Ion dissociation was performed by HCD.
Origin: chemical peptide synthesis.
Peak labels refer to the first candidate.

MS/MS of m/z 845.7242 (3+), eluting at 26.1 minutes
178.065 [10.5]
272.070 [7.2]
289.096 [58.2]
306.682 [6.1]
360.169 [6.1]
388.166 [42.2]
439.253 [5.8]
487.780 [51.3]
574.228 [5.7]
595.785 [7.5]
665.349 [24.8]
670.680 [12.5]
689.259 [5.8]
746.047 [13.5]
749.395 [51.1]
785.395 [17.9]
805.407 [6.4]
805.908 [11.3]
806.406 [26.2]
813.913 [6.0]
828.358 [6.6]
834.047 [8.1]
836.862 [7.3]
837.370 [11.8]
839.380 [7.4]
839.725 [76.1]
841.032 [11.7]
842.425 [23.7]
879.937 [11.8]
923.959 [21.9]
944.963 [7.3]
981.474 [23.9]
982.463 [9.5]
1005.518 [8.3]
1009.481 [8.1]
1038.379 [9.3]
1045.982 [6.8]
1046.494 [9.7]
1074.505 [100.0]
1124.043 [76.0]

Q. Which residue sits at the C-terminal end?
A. R = arginine.

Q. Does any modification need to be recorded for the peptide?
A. Yes, report carbamidomethylation on C1.

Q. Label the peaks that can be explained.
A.
306.682,y5(2+)
439.253,y8(2+) +PPA
487.780,y9(2+) +P
665.349,y12(2+) +PEE
749.395,y14(2+) +PA
813.913,y15(2+) +E
842.425,y16(2+) +G
923.959,y17(2+) +Y
981.474,y18(2+) +D
1045.982,y19(2+) +E
1074.505,y20(2+) +G
1124.043,y21(2+) +V
289.096,b2 +C[Carbamidomethyl]Q
388.166,b3 +V
574.228,b5 +GE
689.259,b6 +D
1038.379,b9 +YGE
805.407,y15-NH3(2+)
272.070,b2-NH3
360.169,a3
839.725,p-H2O(3+)
805.908,y15-NH3(2+) M+1

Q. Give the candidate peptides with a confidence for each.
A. C[Carbamidomethyl]QVGEDYGEPAPEEPPPAPRPSR (prob. 0.99)

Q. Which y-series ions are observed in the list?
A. y5, y8, y9, y12, y14, y15, y16, y17, y18, y19, y20 and y21.